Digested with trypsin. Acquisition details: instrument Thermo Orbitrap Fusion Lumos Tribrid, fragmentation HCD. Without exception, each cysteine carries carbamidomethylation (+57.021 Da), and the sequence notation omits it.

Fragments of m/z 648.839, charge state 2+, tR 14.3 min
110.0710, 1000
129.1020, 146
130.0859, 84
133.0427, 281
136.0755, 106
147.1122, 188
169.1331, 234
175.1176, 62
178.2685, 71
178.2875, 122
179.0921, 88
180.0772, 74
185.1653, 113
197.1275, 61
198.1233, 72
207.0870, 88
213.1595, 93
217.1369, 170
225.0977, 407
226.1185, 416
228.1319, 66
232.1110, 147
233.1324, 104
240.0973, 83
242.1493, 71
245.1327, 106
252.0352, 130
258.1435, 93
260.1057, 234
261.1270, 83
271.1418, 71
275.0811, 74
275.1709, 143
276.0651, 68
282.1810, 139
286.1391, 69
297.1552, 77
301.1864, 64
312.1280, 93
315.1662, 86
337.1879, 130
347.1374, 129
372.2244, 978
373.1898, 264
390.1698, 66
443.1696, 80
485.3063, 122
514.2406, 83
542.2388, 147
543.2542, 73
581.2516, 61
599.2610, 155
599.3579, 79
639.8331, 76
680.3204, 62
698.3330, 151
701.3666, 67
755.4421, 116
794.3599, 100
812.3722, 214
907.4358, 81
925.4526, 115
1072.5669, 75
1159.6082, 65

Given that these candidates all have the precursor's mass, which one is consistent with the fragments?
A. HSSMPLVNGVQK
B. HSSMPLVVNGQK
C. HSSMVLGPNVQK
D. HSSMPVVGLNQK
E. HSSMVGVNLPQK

HSSMVGVNLPQK, choice E.

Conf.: 99%
Peak assignments: y1 (147.1122) | y2 (275.1709) | y3 (372.2244) | y4 (485.3063) | y5 (599.3579) | y7 (755.4421) | y10 (1072.5669) | y11 (1159.6082) | b2 (225.0977) | b3 (312.1280) | b4 (443.1696) | b5 (542.2388) | b6 (599.2610) | b7 (698.3330) | b8 (812.3722) | b9 (925.4526) | y1-H2O (129.1020) | y1-NH3 (130.0859) | y2-NH3 (258.1435) | b2-H2O (207.0870) | b6-H2O (581.2516) | b7-H2O (680.3204) | b8-H2O (794.3599) | b9-H2O (907.4358) | a5 (514.2406) | prec-H2O++ (639.8331) | PQ-CO internal (198.1233) | PQ internal (226.1185) | NL internal (228.1319) | GVN internal (271.1418) | imm H (110.0710)